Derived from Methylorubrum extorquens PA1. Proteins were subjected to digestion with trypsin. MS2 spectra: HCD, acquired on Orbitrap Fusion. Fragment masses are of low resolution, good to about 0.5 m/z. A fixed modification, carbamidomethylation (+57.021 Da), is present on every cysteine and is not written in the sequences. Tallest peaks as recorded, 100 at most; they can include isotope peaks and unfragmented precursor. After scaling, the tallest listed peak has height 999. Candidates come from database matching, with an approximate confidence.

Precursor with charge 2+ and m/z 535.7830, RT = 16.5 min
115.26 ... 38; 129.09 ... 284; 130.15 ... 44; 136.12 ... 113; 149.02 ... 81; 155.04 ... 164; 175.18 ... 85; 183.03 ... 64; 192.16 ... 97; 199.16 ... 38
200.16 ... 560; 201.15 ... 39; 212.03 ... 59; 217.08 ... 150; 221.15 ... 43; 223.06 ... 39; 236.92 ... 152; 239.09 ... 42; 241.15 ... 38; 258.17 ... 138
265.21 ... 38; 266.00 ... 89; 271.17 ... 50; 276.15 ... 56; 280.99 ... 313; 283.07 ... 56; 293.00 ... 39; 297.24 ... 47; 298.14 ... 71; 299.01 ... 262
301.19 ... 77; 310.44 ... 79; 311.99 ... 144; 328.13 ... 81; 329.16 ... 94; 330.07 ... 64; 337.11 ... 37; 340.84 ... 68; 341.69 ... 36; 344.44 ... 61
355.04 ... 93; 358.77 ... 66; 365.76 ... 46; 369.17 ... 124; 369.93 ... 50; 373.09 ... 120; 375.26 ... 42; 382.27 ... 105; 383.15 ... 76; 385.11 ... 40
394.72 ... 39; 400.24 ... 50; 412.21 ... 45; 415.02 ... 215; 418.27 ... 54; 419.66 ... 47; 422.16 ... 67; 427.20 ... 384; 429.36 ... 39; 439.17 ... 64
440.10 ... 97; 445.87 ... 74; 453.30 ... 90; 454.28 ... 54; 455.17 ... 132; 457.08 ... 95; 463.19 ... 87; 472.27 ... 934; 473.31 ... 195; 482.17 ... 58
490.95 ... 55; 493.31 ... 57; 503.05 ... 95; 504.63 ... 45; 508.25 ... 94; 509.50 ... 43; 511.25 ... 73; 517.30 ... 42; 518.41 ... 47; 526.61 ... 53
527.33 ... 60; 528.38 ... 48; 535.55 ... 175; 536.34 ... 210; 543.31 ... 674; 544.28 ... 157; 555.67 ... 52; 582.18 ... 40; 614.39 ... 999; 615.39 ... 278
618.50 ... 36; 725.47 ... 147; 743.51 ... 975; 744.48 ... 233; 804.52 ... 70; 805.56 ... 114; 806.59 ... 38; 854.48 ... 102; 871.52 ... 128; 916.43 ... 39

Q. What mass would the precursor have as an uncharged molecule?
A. That works out to 1069.551 Da: (m/z − 1.00728) × 2.

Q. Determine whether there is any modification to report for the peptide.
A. No reportable modification.

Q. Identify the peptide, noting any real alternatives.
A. GAAQEAAPVTR [high, 99%]

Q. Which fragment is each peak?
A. 129.09 b2, 175.18 y1, 200.16 b3, 258.17 y2-H2O, 276.15 y2, 328.13 b4, 375.26 y3, 439.17 b5-H2O, 457.08 b5, 472.27 y4, 473.31 y4 isotope, 511.25 b6-NH3, 543.31 y5, 544.28 y5 isotope, 582.18 b7-NH3, 614.39 y6, 615.39 y6 isotope, 743.51 y7, 744.48 y7 isotope, 854.48 y8-NH3, 871.52 y8

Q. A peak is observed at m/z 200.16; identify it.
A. The ion observed at m/z 200.16 is b3. It represents the first 3 residues (GAA), charge 1+.

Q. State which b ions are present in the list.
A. b2, b3, b4 and b5.

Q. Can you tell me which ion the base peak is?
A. Peak at m/z 614.39, assigned y6: the last 6 residues (AAPVTR), charge 1+.

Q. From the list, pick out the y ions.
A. y1, y2, y3, y4, y5, y6, y7 and y8.